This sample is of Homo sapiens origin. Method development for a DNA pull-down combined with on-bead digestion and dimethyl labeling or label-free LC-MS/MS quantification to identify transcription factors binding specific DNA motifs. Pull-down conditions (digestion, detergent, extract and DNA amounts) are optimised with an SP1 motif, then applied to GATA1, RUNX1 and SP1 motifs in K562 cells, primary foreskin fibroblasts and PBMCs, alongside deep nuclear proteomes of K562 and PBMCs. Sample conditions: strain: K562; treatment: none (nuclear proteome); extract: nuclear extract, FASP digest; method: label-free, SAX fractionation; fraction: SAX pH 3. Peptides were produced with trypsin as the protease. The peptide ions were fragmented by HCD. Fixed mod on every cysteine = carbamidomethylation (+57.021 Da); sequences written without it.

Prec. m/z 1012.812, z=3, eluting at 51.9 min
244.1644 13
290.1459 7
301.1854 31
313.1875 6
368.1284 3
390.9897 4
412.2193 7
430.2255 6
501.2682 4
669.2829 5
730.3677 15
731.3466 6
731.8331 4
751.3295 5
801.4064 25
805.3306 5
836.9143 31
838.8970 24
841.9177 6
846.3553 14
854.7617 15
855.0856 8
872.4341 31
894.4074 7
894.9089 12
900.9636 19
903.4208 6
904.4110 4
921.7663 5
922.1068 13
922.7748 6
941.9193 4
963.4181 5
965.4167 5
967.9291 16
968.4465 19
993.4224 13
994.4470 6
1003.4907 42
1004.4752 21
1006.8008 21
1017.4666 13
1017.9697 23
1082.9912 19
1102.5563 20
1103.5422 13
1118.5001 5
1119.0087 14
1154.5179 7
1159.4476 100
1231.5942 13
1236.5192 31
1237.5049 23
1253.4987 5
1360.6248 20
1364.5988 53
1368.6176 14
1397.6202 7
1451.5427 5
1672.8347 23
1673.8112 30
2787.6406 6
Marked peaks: 244.1644 = y_2; 301.1854 = y_3; 430.2255 = y_4; 501.2682 = y_5; 730.3677 = y_7; 801.4064 = y_8; 872.4341 = y_9; 1003.4907 = y_10; 1102.5563 = y_11; 1231.5942 = y_12; 1360.6248 = y_13; 1672.8347 = y_16; 836.9143 = y_16^2+; 900.9636 = y_17^2+; 846.3553 = b_8; 993.4224 = b_9; 1236.5192 = b_11; 1364.5988 = b_12; 731.3466 = b_13^2+; 838.8970 = b_15^2+; 903.4208 = b_16^2+; 967.9291 = b_17^2+; 1017.4666 = b_18^2+; 1082.9912 = b_19^2+; 1118.5001 = b_20^2+; 1368.6176 = b_25^2+; 412.2193 = y_4-H2O; 894.4074 = b_16-H2O^2+; 894.9089 = b_16-NH3^2+; 1006.8008 = precursor-H2O^3+; 313.1875 = int. KPS; 1017.9697 = b_18^2+ iso1; 1119.0087 = b_20^2+ iso1
Interpretation: SADSDRDVFNEKPSKEEVMAATQAEGPK
Confidence: confident
Modified residues: none | Elemental formula: C126H202N36O49S | Calculated mass: 3035.4142 Da | Share of listed intensity explained: 63% | Backbone bonds with an ion: 16 of 27 | Protein: Peptidylprolyl isomerase domain and WD repeat-containing protein 1 (PPWD1, Q96BP3) | Residues whose order the peaks leave open: S1-V8, N10-E11, S14-K15, T22-Q23, P27-K28